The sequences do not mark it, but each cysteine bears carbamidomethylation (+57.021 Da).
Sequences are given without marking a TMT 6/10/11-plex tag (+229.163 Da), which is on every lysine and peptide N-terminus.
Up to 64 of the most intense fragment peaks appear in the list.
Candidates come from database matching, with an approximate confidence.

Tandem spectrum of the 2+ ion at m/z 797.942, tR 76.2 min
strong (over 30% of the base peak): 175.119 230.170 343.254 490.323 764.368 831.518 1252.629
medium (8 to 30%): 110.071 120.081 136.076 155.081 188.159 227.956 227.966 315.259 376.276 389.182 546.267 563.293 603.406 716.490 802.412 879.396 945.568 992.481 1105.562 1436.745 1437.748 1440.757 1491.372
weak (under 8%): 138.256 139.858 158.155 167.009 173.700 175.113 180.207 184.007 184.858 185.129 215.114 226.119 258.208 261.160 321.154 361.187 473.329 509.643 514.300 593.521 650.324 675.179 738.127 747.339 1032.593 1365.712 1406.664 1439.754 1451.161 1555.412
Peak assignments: 230.170 [cleaved tag], 764.368 [y7], 490.323 [b2], 343.254 [b1], 831.518 [b5], 175.119 [y1], 1252.629 [y11], 315.259 [a1], 603.406 [b3], 563.293 [y5], 546.267 [y5-NH3], 136.076 [Imm-Y], 879.396 [y8], 992.481 [y9], 1105.562 [y10], 716.490 [b4], 120.081 [Imm-F], 155.081 [internal-PG], 945.568 [b6], 389.182 [internal-PGAY], 226.119 [internal-PGA], 1032.593 [b7], 747.339 [y7-NH3], 650.324 [y6], 321.154 [y2-NH3], 261.160 [internal-FI]
Leading candidate: IFIIDNSPGAYR 0.99
Modified residues: only the fixed ones | Chemical formula: C71[13C]4H116N17[15N]O20 | Explained intensity: 67% | Precursor neutral mass: 1593.869 Da | Order not fixed by the main ion series: P8-Y11

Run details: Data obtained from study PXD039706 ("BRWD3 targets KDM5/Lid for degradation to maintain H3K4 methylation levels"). Sample species: Drosophila melanogaster. The sample: material: embryos; time: 18-24 h after egg laying; extract: anti-HA immunoprecipitation; mixed conditions: BRWD3-HA IP and Oregon-R control IP, 3 replicates each. Protease: trypsin. Data were collected with HCD fragmentation on Orbitrap Fusion.